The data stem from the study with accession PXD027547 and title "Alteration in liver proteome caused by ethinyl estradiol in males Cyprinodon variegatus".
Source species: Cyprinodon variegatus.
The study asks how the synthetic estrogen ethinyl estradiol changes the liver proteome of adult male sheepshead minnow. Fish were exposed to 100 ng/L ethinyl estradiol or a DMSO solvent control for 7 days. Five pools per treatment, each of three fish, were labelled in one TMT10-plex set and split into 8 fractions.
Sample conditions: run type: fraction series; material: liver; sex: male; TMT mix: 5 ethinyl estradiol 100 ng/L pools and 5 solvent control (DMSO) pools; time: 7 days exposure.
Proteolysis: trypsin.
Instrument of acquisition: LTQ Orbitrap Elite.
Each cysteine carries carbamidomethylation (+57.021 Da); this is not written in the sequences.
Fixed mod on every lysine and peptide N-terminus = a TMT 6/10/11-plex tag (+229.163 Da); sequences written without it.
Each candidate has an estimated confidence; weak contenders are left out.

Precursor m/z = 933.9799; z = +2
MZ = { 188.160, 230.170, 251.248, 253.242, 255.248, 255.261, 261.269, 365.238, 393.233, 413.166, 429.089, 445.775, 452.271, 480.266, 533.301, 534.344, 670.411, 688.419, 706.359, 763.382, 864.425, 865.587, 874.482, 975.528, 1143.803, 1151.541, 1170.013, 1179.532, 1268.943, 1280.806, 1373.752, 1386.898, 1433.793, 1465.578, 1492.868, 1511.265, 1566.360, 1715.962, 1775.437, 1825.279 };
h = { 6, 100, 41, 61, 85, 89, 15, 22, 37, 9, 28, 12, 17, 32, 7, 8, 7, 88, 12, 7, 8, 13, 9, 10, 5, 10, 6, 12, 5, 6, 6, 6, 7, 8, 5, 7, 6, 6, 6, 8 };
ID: YSPEGETGEPGTGK
Probability correct: 0.99
Mods: only the fixed ones
Elemental formula: C75[13C]8H129N17[15N]2O29
Precursor mass error: +2.1 ppm
Explained intensity: 46%
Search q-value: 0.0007
Source protein: Phenylalanine-4-hydroxylase (A0A3Q2D4E9)
Specificity: one end was not made by the enzyme
Order not shown by the fragments: P3-E4, G8-E9, P10-G11, T12-K14
Peaks accounted for: 534.34 = y3, 688.42 = y5, 874.48 = y7, 975.53 = y8, 393.23 = b1, 480.27 = b2, 706.36 = b4, 763.38 = b5, 1179.53 = b9, 670.41 = y5-18, 365.24 = a1, 452.27 = a2, 1151.54 = a9, 413.17 = PEGE internal, 230.17 = tag ion